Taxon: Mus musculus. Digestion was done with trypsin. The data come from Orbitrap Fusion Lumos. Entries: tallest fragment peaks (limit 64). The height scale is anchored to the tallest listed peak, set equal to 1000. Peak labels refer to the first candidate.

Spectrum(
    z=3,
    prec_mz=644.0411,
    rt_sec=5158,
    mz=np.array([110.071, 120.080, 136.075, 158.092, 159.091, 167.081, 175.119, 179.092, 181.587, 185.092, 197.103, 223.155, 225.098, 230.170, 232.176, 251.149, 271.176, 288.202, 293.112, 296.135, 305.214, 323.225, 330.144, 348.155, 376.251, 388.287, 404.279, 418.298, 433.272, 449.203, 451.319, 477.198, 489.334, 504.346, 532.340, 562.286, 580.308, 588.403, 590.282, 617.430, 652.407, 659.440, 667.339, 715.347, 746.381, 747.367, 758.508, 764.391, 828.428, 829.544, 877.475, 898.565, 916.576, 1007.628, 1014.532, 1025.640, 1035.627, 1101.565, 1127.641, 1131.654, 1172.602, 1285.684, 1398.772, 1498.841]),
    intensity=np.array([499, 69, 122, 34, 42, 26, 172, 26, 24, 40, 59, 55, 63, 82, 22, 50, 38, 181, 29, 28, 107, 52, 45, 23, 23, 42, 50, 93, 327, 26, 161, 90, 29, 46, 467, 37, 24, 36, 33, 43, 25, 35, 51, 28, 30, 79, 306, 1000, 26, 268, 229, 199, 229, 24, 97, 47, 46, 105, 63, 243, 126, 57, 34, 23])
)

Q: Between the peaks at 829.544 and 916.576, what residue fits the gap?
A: The residue mass of serine (S) is 87.032, which matches the gap of 87.032.

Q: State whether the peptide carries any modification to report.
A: Yes, the peptide bears a TMTpro tag on the N-terminus.

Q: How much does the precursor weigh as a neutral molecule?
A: 1929.101 Da [(m/z − 1.00728) × 3].

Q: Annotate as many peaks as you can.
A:
  110.071 immonium H
  136.075 immonium Y
  158.092 y1-NH3
  167.081 internal-PS-H2O
  175.119 y1
  185.092 internal-PS
  197.103 internal-SH-CO
  223.155 internal-HL-CO
  225.098 internal-SH
  251.149 internal-HL
  271.176 y2-NH3
  288.202 y2
  293.112 internal-YE
  296.135 internal-ASH
  305.214 whole tag
  330.144 internal-PSY-H2O
  348.155 internal-PSY
  433.272 b1
  477.198 internal-PSYE
  504.346 a2
  532.340 b2
  580.308 y4
  590.282 internal-PSYEL
  617.430 a3
  667.339 y5
  746.381 y6-H2O
  747.367 y6-NH3
  758.508 b4
  764.391 y6
  829.544 b5
  877.475 y7
  898.565 b6-H2O
  916.576 b6
  1014.532 y8
  1035.627 b7-H2O
  1101.565 y9
  1172.602 y10
  1285.684 y11
  1398.772 y12

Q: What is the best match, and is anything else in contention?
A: (+304.21)-QVLIASHLPSYELR
Confidence: 99%
Other possibilities: none found

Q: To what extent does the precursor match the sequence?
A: With a calculated m/z of 644.0409, the error comes to +0.3 ppm.

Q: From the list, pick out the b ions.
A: b1, b2, b4, b5 and b6.

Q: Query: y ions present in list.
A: y1, y2, y4, y5, y6, y7, y8, y9, y10, y11 and y12.